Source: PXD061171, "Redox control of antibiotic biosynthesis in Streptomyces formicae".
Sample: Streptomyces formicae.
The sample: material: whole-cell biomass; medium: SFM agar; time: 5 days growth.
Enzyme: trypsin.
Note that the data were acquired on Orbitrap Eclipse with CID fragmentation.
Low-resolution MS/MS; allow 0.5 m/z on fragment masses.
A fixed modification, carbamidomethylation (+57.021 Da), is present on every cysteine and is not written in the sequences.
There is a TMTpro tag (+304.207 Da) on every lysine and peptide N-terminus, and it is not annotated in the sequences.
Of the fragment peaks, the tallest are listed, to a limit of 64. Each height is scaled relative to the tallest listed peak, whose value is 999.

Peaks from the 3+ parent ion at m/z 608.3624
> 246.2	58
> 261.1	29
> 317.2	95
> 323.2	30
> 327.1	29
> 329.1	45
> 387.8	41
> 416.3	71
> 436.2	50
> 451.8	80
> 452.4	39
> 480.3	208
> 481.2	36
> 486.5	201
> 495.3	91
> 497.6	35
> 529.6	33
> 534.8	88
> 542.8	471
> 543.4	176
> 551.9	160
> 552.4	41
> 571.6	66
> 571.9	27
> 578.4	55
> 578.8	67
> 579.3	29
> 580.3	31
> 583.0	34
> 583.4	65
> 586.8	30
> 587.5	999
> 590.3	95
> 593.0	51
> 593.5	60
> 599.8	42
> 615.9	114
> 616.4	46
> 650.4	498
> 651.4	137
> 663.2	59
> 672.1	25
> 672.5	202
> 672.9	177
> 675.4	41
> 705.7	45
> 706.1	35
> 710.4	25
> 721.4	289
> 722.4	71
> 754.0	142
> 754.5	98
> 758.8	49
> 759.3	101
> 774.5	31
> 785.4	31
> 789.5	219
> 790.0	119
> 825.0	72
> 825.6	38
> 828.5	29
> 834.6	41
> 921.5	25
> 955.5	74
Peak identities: {"y2": 246.2, "y3": 317.2, "y4": 480.3, "y5": 593.5, "y6": 650.4, "y7": 721.4, "y8": 834.6, "y9": 921.5, "b5": 774.5, "b8++": 495.3, "b9++": 551.9, "b10++": 587.5, "b12++": 672.5, "b13++": 754.0, "b14++": 789.5, "b8-H2O++": 486.5, "b9-H2O++": 542.8, "y4 13C": 481.2, "y6 13C": 651.4, "y7 13C": 722.4}
Leading candidate: AVTVVGASLAGLYAAR - high, 99%
Mods: only the fixed ones
Theoretical neutral mass: 1822.0637 Da
Matched intensity: 61%
Precursor neutral mass: 1822.065 Da
Order not fixed by the main ion series: A1-V5, G6-A7, A15-R16